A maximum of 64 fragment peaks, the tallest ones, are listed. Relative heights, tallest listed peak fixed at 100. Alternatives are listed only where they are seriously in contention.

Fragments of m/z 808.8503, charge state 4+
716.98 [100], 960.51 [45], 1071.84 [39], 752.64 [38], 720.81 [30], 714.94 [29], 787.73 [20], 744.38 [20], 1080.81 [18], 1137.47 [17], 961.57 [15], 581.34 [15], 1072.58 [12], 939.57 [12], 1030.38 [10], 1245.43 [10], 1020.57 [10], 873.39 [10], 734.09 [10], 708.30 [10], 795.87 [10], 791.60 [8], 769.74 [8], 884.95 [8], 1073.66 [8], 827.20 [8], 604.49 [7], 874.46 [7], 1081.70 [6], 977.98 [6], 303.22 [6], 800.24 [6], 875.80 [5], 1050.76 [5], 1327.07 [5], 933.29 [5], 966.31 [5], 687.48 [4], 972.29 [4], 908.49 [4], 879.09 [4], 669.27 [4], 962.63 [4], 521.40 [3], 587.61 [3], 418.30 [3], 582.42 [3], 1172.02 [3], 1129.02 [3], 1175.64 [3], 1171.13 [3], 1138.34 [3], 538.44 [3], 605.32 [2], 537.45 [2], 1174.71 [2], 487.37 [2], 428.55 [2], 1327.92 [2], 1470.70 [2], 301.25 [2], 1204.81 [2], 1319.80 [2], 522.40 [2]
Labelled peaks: b2 = 301.25, y2 = 303.22, y3 = 418.30, y8^2+ = 537.45, y4 = 581.34, y4 isotope = 582.42, b10^2+ = 604.49, b18^3+ = 720.81, b12^2+ = 734.09, y5 or b6 = 744.38, b13^2+ = 769.74, b20^3+ = 787.73, b14^2+ = 827.20, y6 = 873.39, y6 isotope = 874.46, b22^3+ = 884.95, b15^2+ = 908.49, y7 = 960.51, y7 isotope = 961.57, b17^2+ = 1030.38, b18-18^2+ or b18-17^2+ = 1071.84, b18^2+ = 1080.81, b19^2+ = 1137.47, y9 = 1174.71, y20^2+ or b21^2+ = 1245.43
Proposed sequence: YHADKETQYAQMADYDQTISEYYDQR
Reliability: 99%
Matched intensity: 49%
Bond coverage: 13 of 25
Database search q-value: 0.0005
Protein's organism: Staphylococcus aureus
Observed mass: 3231.372 Da
Order taken from the database: Y1-H2, A3-A10, Q11-M12, D16-Q17, E21-Y22, Q25-R26

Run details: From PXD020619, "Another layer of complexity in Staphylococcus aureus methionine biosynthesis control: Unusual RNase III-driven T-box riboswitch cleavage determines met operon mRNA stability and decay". The sample derives from Staphylococcus aureus subsp. aureus str. Newman. enzyme=trypsin. Low-resolution MS/MS; allow 0.5 m/z on fragment masses.